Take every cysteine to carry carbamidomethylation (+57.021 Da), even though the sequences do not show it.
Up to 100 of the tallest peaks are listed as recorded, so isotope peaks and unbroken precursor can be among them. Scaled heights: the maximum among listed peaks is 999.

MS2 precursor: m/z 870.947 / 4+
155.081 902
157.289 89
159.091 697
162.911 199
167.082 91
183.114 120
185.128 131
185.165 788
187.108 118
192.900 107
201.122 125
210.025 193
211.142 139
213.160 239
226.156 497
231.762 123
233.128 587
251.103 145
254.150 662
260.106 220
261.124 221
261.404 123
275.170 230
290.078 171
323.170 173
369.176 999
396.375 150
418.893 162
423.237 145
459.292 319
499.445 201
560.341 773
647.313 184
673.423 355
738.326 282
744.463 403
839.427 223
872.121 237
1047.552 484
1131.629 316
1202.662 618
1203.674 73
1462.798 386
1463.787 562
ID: VLPGVDVTVGHEEEEGGKWPYAGTTQAITALGAK (prob. 0.90)
Modifications: none | Formula: C155H242N40O51 | Share of listed intensity explained: 50%
What each peak is:
159.091,immonium W
185.165,a2
201.122,y2-NH3
213.160,b2
254.150,internal PGV
275.170,y3
369.176,internal PGVD
459.292,y5
560.341,y6
673.423,y7
744.463,y8
1131.629,y12
1202.662,y13
1203.674,y13 isotope
1462.798,y15

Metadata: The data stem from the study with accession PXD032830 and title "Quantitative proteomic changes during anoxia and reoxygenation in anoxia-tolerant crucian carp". The sample: organism: Carassius carassius. Peptides were produced with trypsin as the protease. Mass spectrometer used: Q Exactive.